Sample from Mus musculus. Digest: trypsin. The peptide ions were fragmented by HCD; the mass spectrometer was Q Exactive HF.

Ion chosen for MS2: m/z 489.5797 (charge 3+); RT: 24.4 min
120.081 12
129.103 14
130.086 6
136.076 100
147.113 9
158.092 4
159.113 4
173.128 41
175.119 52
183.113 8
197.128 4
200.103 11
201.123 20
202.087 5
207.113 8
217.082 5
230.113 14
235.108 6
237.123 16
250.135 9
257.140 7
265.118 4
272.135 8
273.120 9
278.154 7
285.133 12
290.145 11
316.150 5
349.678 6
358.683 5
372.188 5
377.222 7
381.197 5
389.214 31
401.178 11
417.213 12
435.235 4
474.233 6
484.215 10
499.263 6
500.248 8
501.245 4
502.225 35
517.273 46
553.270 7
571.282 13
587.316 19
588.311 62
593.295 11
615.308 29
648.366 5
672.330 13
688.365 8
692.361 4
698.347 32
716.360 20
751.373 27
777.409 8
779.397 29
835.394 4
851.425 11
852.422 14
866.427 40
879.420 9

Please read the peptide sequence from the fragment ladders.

Precursor (3+) at m/z 489.5797: neutral mass 1465.717 Da.

y series, reading in from the C-terminus, initial value water plus a proton (19.018):
y1 175.119: +156.101 = R
y2 290.145: +115.026 = D
y3 389.214: +99.069 = V
y4 517.273: +128.059 = Q
y5 588.311: +71.038 = A
y6 751.373: +163.062 = Y
y7 852.422: +101.049 = T
Step from the final y ion to the whole peptide (MH+): 614.30 = an unassigned stretch

b ladder, read from the N-terminal end, beginning with a proton (1.007):
b2 272.135: +271.128 = perhaps D + R (order unknown)
b3 401.178: +129.043 = E
b4 502.225: +101.047 = T
b5 615.308: +113.083 = L/I
b6 716.360: +101.052 = T
b7 879.420: +163.060 = Y

Reading, N- to C-terminus: [271.128]ETLTYAQVDR (unresolved stretches are given as masses). Mass does not tell L from I, so L stands for either.

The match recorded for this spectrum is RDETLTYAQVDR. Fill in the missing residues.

- RD: calculated 271.128, observed 271.128
Peptide mass: 1465.716 Da (calculated).

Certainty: high, 99%
Peak assignments: Y immonium 136.076, y1-NH3 158.092, y1 175.119, int(AQ) 200.103, int(YA-CO) 207.113, int(YA) 235.108, int(TY-CO) 237.123, y4-H2O++ 250.135, int(TY) 265.118, b2 272.135, y2-NH3 273.120, y2 290.145, b6-H2O++ 349.678, b6++ 358.683, y3-NH3 372.188, y3 389.214, b3 401.178, a4 474.233, b4-H2O 484.215, y4-H2O 499.263, y4-NH3 500.248, b4 502.225, y4 517.273, y5-NH3 571.282, a5 587.316, y5 588.311, b5 615.308, a6 688.365, b6-H2O 698.347, b6 716.360, y6 751.373, y7-NH3 835.394, a7 851.425, y7 852.422, b7 879.420